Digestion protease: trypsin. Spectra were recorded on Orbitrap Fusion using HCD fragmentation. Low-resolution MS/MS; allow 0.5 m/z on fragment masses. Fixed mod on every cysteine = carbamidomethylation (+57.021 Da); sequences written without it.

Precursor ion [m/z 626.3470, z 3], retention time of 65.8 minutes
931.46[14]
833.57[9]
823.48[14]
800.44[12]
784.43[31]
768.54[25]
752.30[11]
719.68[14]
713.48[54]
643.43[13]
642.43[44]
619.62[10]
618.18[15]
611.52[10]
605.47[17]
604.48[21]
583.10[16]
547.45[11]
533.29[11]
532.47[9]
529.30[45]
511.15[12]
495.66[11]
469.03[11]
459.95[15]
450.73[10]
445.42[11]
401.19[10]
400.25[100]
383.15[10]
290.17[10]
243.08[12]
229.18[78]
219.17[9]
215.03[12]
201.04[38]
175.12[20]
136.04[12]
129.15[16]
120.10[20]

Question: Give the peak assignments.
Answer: 120.10 F immonium, 175.12 y1, 201.04 a2 or y4 2+, 229.18 b2, 400.25 y4, 401.19 y4 isotope, 529.30 y5, 547.45 b9 2+, 583.10 b10 2+, 642.43 y6, 643.43 y6 isotope, 713.48 y7, 768.54 y14 2+, 784.43 y8, 833.57 b7, 931.46 y9

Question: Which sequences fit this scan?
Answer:
* VELPHKEIFAAIEPGAR: very high

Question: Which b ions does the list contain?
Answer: b2, b7, b9 and b10.

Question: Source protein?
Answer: Pyruvate kinase (pyk, A0A7Y7QX48, Sphingomonas sanguinis), residues 112 to 128; it is shared, with other genes numbering 3.

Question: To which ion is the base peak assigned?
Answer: m/z 400.25 is identified as y4, representing the last 4 residues (PGAR), charge 1+.

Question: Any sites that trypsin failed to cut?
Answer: Missed after K6; count 1.